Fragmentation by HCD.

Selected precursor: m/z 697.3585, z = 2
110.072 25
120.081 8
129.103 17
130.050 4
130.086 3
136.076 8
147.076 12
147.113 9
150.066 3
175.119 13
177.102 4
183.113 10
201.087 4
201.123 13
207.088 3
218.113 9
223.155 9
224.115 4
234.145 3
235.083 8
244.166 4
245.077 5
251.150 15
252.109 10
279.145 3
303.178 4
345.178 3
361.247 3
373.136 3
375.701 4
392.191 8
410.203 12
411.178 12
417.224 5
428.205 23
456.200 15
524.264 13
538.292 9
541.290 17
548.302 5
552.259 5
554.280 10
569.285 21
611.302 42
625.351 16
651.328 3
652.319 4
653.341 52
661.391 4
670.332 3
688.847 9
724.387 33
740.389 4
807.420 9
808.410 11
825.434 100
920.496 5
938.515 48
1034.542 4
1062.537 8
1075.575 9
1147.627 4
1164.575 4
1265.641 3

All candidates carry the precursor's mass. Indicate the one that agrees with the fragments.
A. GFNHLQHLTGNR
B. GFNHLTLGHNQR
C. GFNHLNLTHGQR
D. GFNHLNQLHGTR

(B)
b and y ions that find a matching peak: 7 for A, 13 for B, 8 for C and 7 for D.

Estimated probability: 0.99
Identified fragments:
mz,ion
110.072,imm. H
120.081,imm. F
175.119,y1
177.102,a2
223.155,internal HL-CO
224.115,internal NH-CO
251.150,internal HL
252.109,internal NH
303.178,y2
417.224,y3
428.205,a4
456.200,b4
538.292,y9++
541.290,a5
552.259,b5-NH3
554.280,y4
569.285,b5
611.302,y5
652.319,b6-H2O
670.332,b6
688.847,parent-NH3++
724.387,y6
807.420,y7-H2O
808.410,y7-NH3
825.434,y7
938.515,y8
1075.575,y9